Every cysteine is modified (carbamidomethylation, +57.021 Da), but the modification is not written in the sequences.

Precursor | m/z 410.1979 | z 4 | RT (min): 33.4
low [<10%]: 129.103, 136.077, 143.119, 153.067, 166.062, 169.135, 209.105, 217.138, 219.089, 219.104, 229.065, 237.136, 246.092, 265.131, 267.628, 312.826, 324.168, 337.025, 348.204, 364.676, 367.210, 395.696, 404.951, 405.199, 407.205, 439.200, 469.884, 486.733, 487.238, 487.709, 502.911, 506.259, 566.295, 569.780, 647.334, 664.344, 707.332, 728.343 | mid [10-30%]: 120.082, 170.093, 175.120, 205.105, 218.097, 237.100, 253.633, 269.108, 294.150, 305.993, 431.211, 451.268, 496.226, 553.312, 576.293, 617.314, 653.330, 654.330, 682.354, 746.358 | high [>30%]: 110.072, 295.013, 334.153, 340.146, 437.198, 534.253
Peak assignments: 110.072 -> immonium H, 340.146 -> b3, 437.198 -> b4, 534.253 -> b5, 431.211 -> y3, 746.358 -> y6, 617.314 -> y5, 682.354 -> y6-CH4SO, 553.312 -> y5-CH4SO, 294.150 -> y2, 269.108 -> b2, 496.226 -> y8²⁺, 129.103 -> y1-H2O, 439.200 -> y7²⁺, 647.334 -> b6, 367.210 -> y3-CH4SO, 267.628 -> b5²⁺, 728.343 -> y6-H2O, 364.676 -> y6-H2O²⁺, 506.259 -> a5, 487.709 -> y8-NH3²⁺, 407.205 -> y7-CH4SO²⁺, 219.104 -> b4²⁺, 324.168 -> b6²⁺, 502.911 -> y13³⁺
Potential peptides:
#1 MHAPPINMESVHM[+15.9949]K, 0.99
Modified residues: oxidation on M13
Elemental formula: C69H112N20O20S3
Matched intensity: 44%
Cleavages seen: 11 of 13
Organism: Homo sapiens
Observed mass: 1636.762 Da
Stretches of unproven order: S10-V11, M13-K14

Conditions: The sample is from Homo sapiens. Digestion of the proteins employed trypsin. The method of fragmentation was HCD.